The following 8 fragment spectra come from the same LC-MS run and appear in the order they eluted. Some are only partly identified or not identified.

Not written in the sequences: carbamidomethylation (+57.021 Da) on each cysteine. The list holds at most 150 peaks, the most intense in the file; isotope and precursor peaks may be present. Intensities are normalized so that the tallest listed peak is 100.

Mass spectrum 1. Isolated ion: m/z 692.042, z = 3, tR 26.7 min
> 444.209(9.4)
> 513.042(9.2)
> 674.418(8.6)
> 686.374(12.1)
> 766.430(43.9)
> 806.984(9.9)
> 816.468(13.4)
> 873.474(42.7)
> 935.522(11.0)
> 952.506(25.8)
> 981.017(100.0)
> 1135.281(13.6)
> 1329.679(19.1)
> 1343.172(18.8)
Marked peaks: 674.42 -> y6+ | 766.43 -> y14++ | 873.47 -> y16++ +DV | 952.51 -> y18++ +GT | 981.02 -> y19++ +G | 444.21 -> b5+ | 686.37 -> prec-NH3+++
Matches:
  LGGTDVGSVNKDKEVTEVVK (0.90)
Elemental formula: C88H152N24O33
Share of listed intensity explained: 72%
Bonds covered: 6 of 19

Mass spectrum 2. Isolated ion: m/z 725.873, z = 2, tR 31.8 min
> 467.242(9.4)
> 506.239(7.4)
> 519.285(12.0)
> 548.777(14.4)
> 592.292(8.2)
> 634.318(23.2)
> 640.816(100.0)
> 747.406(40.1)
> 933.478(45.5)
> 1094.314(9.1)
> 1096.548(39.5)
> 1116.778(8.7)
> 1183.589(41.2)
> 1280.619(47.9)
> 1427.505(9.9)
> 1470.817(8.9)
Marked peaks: 519.29 -> y4+ | 634.32 -> y5+ +D | 747.41 -> y6+ +I | 933.48 -> y7+ +W | 467.24 -> y7++ | 1096.55 -> y8+ +Y | 548.78 -> y8++ | 1183.59 -> y9+ +S | 592.29 -> y9++ | 1280.62 -> y10+ +P | 640.82 -> y10++
Matches:
  GIPSYWIDSEKR (0.99)
Elemental formula: C66H99N17O20
Share of listed intensity explained: 90%
Bonds covered: 7 of 11

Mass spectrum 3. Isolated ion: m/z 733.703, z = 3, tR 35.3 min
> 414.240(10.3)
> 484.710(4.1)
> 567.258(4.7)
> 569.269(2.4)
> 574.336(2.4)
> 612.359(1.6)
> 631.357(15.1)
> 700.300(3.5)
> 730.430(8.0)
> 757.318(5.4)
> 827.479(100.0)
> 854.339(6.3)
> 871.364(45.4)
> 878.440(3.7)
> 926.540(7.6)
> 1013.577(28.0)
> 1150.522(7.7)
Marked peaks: 631.36 -> y5+ | 730.43 -> y6+ +V | 827.48 -> y7+ +P | 414.24 -> y7++
Matches:
  MACQIQAS[Phospho]RVFPVLEIEK (0.50)
  something unlisted (0.50)

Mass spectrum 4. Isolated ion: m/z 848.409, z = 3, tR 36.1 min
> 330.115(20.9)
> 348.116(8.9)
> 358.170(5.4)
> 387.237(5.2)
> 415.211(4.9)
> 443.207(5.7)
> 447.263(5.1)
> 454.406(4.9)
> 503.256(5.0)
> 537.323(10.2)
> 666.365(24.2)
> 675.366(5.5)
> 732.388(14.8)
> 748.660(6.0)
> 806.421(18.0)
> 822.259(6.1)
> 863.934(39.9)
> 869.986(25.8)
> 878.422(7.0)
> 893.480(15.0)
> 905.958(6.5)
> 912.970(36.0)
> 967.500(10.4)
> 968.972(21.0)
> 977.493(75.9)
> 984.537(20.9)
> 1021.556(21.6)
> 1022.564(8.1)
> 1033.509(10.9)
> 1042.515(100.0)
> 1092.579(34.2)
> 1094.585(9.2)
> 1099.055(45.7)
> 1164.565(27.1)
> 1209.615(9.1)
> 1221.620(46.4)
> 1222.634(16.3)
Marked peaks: 537.32 -> y4+ | 666.37 -> y5+ +E | 893.48 -> y7+ +NI | 1021.56 -> y8+ +Q | 1092.58 -> y9+ +A | 1221.62 -> y10+ +E | 675.37 -> y11++ +K | 732.39 -> y12++ +N | 912.97 -> y15++ +VDF | 977.49 -> y16++ +E | 348.12 -> b3+ +ESM | 968.97 -> y16-NH3++ | 1033.51 -> y17-NH3++ | 330.12 -> b3-H2O+ | 1022.56 -> y8+ iso1
Matches:
  ESMLEEVDFNKEAQNIESFKR (0.99)
Elemental formula: C109H171N29O39S
Share of listed intensity explained: 48%
Bonds covered: 11 of 20

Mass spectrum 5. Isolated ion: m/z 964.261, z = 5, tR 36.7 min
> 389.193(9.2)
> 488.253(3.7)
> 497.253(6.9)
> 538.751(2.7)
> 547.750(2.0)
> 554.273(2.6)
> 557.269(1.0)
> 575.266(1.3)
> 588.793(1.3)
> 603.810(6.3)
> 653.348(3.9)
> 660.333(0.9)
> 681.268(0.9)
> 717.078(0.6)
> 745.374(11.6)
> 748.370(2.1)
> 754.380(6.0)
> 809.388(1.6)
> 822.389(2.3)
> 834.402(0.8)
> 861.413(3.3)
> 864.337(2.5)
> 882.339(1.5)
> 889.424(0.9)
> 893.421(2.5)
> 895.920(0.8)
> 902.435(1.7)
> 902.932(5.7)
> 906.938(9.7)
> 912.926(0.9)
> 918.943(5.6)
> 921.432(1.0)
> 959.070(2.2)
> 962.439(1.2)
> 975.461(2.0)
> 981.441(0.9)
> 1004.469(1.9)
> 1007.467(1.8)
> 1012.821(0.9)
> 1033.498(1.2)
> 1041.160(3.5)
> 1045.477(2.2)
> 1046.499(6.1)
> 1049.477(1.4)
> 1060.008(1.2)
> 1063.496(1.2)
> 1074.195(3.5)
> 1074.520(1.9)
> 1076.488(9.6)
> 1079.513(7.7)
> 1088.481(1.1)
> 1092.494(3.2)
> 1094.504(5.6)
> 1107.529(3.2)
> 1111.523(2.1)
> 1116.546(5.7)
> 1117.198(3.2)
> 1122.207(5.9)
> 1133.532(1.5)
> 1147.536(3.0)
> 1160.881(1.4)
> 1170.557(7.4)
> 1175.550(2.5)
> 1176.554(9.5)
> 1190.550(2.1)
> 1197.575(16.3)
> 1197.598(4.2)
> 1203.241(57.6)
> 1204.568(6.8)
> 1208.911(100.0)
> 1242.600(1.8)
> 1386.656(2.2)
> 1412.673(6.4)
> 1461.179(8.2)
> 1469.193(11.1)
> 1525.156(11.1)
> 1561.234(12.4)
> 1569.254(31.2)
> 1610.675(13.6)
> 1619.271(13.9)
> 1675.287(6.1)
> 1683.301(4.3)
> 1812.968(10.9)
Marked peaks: none made
Matches: unidentified

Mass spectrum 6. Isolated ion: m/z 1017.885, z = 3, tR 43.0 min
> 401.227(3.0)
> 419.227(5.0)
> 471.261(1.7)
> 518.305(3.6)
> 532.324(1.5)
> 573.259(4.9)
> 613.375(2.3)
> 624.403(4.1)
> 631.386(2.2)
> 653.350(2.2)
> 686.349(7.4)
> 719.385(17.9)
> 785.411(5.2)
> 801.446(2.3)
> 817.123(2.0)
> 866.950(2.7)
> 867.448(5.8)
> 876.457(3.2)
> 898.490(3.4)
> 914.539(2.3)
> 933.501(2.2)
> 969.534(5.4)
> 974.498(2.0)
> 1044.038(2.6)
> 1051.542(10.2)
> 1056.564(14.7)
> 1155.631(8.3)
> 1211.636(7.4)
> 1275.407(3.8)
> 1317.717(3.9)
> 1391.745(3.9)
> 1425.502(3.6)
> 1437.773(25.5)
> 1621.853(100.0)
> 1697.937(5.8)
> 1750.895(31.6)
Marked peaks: 573.26 -> y4+ | 686.35 -> y5+ +L | 785.41 -> y6+ +V | 898.49 -> y7+ +L | 969.53 -> y8+ +A | 1056.56 -> y9+ +S | 1155.63 -> y10+ +V | 1437.77 -> y13+ +PGQ | 719.39 -> y13++ | 1621.85 -> y15+ +PS | 1750.90 -> y16+ +E | 419.23 -> b4+ | 518.31 -> b5+ +V | 631.39 -> b6+ +L | 866.95 -> y16-H2O++ | 867.45 -> y16-NH3++ | 1051.54 -> y19-H2O++ | 401.23 -> b4-H2O+ | 613.38 -> b6-H2O+ | 801.45 -> b8-H2O+ | 914.54 -> b9-H2O+ | 471.26 -> int. TLQQ
Matches:
  TAVFVLSTLQQIEPSPGQVSALVLCHTR (0.90)
Elemental formula: C135H223N37O41S
Share of listed intensity explained: 85%
Bonds covered: 13 of 27

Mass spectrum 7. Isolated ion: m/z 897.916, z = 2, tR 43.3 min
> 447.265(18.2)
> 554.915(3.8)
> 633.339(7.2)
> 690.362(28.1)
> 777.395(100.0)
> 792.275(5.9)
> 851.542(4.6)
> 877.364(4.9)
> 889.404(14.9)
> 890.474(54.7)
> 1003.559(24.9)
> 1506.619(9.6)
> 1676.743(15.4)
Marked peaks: none made
Matches: no reliable match

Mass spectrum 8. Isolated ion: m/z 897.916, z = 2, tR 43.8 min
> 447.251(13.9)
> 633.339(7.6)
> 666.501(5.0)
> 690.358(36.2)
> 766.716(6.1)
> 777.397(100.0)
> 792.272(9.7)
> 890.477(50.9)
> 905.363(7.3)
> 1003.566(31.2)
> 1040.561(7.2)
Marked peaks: none made
Matches: not identified

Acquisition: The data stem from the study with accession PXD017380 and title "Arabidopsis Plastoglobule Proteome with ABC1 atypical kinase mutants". Organism(s): Arabidopsis thaliana. Experimental condition: strain: Col-0; time: 2.5 weeks growth; medium: soil, 16 hour photoperiod. The digesting enzyme was trypsin. Mass spectrometer: Q Exactive.